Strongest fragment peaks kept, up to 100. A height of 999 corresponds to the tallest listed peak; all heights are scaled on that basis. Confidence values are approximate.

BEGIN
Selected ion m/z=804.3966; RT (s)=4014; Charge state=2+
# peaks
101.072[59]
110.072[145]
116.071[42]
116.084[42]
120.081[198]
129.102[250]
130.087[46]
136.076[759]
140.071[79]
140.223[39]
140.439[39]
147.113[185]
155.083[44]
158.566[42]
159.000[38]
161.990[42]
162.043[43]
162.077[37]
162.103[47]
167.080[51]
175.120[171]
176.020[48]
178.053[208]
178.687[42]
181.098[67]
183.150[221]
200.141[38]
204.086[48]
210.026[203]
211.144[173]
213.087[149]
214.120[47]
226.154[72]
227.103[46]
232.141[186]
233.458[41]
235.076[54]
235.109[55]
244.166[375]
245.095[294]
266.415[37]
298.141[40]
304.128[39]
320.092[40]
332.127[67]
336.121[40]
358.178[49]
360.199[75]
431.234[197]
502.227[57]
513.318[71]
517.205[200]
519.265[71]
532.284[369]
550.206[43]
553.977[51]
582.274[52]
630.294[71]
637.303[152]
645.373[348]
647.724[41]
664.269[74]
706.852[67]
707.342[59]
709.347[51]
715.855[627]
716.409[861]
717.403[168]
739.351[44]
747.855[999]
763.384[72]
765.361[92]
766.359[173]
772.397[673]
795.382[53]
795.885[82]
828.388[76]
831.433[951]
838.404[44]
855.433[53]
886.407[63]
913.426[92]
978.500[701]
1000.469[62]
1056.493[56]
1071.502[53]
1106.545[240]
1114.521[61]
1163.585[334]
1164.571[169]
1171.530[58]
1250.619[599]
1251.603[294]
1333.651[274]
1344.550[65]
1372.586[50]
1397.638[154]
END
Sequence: LPM(ox)SGQFN(deam)AITAQGR
Confidence in the match: 99%
Modified residues: oxidation on M3 and deamidation on N8 | Explained intensity: 61% | Bond coverage: 14 of 14 | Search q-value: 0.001 | Protein: Pectinesterase (RchiOBHm_Chr6g0294321, A0A2P6PWW8) | Observed mass: 1606.779 Da | Order not fixed by the main ion series: none
Ions assigned:
101.072	immonium Q
120.081	immonium F
175.120	y1
183.150	a2
211.144	b2
232.141	y2
235.076	internal-M(ox)S
245.095	internal-PM(ox)
332.127	internal-PM(ox)S
358.178	b3
360.199	y3
431.234	y4
502.227	b5
517.205	internal-PM(ox)SGQ
532.284	y5
630.294	b6
645.373	y6
715.855	y14-CH4SO^2
716.409	y7
739.351	y14-NH3^2
747.855	y14^2
772.397	precursor-CH4SO^2
795.382	precursor-H2O^2
795.885	precursor-NH3^2
828.388	b8-CH4SO
831.433	y8
978.500	y9
1106.545	y10
1163.585	y11
1250.619	y12
1333.651	y13-CH4SO
1397.638	y13

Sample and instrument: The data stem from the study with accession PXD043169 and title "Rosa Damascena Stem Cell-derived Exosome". The sample was obtained from Rosa x damascena. Sample details: material: stem cell-derived exosome; extract: SDS-PAGE in-gel tryptic digest. The proteins were cleaved with trypsin. Acquisition instrument: Q Exactive.